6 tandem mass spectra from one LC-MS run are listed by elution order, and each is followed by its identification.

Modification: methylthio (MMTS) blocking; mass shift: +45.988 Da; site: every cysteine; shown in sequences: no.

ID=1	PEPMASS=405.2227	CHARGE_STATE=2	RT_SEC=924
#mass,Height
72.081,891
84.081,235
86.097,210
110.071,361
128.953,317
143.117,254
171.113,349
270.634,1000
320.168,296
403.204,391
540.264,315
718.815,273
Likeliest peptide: VAVHNGGR (highly likely, 90%)
Modified residues: none
Share of listed intensity explained: 79%
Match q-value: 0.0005
Residues the ladder does not order: V1-A2, N5-R8
Explained peaks: 72.081 is immonium V, 110.071 is immonium H, 143.117 is a2, 171.113 is b2, 270.634 is y5^2, 320.168 is y6^2, 403.204 is y4, 540.264 is y5

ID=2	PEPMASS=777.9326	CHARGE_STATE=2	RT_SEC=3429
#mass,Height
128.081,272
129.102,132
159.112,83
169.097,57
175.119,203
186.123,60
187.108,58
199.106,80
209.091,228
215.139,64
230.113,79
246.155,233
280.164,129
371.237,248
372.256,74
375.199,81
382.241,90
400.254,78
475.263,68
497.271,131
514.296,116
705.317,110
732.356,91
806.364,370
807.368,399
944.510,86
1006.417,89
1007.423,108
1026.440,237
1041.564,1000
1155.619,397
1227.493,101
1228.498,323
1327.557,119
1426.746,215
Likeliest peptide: KGTINPSNSSVVPVR (almost certain, 99%)
Modified residues: none
Share of listed intensity explained: 48%
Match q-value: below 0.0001
Residues the ladder does not order: T3-I4, S7-V12, P13-V14
Explained peaks: 159.112 is SV-CO internal, 169.097 is b2-NH3, 175.119 is y1, 186.123 is b2, 187.108 is SV internal, 215.139 is TI internal, 371.237 is y3, 372.256 is a4, 382.241 is b4-H2O, 400.254 is b4, 497.271 is b5-NH3, 514.296 is b5, 944.510 is y9, 1041.564 is y10, 1155.619 is y11, 1426.746 is y14

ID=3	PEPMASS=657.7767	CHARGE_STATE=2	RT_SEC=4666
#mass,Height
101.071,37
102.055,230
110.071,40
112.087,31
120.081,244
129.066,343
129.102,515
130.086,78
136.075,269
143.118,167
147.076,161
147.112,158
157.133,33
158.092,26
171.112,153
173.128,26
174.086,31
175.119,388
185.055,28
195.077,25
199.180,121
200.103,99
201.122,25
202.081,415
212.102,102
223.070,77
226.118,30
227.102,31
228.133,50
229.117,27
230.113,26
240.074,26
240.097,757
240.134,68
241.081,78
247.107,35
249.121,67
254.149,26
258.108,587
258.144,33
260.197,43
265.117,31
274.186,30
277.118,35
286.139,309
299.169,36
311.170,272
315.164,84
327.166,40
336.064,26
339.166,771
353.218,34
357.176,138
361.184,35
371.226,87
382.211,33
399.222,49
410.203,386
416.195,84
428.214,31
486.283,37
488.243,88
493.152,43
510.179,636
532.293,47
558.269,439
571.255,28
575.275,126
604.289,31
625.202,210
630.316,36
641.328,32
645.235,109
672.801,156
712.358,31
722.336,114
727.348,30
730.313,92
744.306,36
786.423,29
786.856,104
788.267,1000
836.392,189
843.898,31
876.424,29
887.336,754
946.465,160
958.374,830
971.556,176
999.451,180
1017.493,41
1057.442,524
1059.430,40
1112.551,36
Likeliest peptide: EQVAVYDCGER (almost certain, 99%)
Modified residues: only the fixed ones
Share of listed intensity explained: 56%
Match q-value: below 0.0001
Residues the ladder does not order: E1-Q2, G9-E10
Explained peaks: 101.071 is immonium Q, 102.055 is a1, 112.087 is immonium R-NH3, 136.075 is immonium Y, 143.118 is VA-CO internal, 158.092 is y1-NH3, 171.112 is VA internal, 175.119 is y1, 228.133 is QV internal, 230.113 is a2, 240.097 is b2-H2O, 241.081 is b2-NH3, 258.108 is b2, 299.169 is QVA internal, 339.166 is b3-H2O, 357.176 is b3, 361.184 is y3, 410.203 is b4-H2O, 428.214 is b4, 493.152 is y4-NH3, 510.179 is y4, 625.202 is y5, 788.267 is y6, 887.336 is y7, 958.374 is y8, 1057.442 is y9

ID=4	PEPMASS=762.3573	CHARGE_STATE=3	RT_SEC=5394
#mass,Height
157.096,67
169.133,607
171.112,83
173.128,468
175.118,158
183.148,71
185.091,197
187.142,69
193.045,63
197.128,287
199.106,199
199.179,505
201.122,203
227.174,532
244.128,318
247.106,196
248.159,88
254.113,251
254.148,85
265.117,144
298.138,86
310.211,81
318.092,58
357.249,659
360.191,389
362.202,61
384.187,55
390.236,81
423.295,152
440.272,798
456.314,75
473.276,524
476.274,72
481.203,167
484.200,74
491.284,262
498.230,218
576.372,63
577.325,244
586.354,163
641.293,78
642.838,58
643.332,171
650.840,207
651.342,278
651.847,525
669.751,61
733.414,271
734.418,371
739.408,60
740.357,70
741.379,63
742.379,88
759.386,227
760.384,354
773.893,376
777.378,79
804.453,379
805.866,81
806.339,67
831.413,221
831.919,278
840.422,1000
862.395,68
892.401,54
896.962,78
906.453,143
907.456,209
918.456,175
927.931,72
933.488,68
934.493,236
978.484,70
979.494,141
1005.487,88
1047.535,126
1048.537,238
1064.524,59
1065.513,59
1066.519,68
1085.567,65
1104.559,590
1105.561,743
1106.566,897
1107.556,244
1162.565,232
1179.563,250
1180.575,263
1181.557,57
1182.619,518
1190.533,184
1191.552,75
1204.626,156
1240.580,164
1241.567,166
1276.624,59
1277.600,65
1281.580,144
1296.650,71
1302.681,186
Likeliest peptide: TVETMISNSTDTIDKSDASNR (highly likely, 90%)
Modified residues: none
Share of listed intensity explained: 6%
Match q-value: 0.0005
Residues the ladder does not order: T1-V2, E3-T4, M5-I6, S7-T12, K15-S16, D17-N20
Explained peaks: 173.128 is a2, 175.118 is y1, 201.122 is b2, 777.378 is y7, 805.866 is y15^2, 862.395 is b16^2, 892.401 is y8, 927.931 is y17^2, 1005.487 is y9

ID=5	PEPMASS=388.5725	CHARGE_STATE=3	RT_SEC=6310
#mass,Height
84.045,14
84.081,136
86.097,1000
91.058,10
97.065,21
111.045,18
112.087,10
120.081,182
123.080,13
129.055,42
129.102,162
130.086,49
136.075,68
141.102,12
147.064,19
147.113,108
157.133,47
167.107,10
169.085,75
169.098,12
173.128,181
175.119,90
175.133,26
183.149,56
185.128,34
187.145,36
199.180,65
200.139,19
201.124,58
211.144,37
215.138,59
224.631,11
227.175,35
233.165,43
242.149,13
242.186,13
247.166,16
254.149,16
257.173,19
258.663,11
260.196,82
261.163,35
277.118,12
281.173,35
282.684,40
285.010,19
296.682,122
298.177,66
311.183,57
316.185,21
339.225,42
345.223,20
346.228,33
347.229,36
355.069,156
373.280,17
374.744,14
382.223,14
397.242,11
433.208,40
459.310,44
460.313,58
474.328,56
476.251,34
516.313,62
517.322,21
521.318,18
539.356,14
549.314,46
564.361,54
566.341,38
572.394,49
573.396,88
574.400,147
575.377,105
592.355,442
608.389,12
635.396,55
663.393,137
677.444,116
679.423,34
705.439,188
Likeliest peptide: AKEFITTLLK (almost certain, 99%)
Modified residues: none
Share of listed intensity explained: 38%
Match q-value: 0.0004
Residues the ladder does not order: A1-K2, E3-F4
Explained peaks: 84.045 is immonium E-H2O, 84.081 is immonium K-NH3, 86.097 is immonium L/I, 120.081 is immonium F, 129.102 is y1-H2O, 130.086 is y1-NH3, 147.113 is y1, 187.145 is y3^2, 200.139 is b2, 242.186 is y2-H2O, 260.196 is y2, 298.177 is ITT-H2O internal, 316.185 is ITT internal, 373.280 is y3, 474.328 is y4, 476.251 is b4, 575.377 is y5

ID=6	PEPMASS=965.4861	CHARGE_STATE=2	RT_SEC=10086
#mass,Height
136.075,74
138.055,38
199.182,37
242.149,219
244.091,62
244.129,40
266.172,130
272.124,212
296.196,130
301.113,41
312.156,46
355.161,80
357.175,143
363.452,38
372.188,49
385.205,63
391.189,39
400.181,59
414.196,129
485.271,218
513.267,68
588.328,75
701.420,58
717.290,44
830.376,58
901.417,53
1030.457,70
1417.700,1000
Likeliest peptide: LQDGVPDCIELLAEAGIK (highly likely, 90%)
Modified residues: only the fixed ones
Share of listed intensity explained: 74%
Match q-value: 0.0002
Residues the ladder does not order: L1-Q2, P6-L11, A13-K18
Explained peaks: 242.149 is b2, 244.091 is QD internal, 272.124 is DGV internal, 301.113 is QDG internal, 312.156 is VPD internal, 357.175 is b3, 385.205 is LAEA internal, 400.181 is QDGV internal, 414.196 is b4, 485.271 is a5, 513.267 is b5, 588.328 is y6, 701.420 is y7, 717.290 is PDCIEL internal, 1417.700 is y13

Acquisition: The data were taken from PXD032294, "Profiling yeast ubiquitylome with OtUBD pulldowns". Organism(s): Saccharomyces cerevisiae. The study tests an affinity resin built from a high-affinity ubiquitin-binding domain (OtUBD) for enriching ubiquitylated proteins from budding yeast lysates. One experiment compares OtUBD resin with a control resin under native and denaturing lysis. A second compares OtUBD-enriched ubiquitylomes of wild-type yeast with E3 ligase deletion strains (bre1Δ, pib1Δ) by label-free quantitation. The sample: material: whole cell lysate, affinity pulldown eluate; medium: YPD; time: mid-exponential phase. The enzyme used for digestion was trypsin. MS/MS acquired on Q Exactive.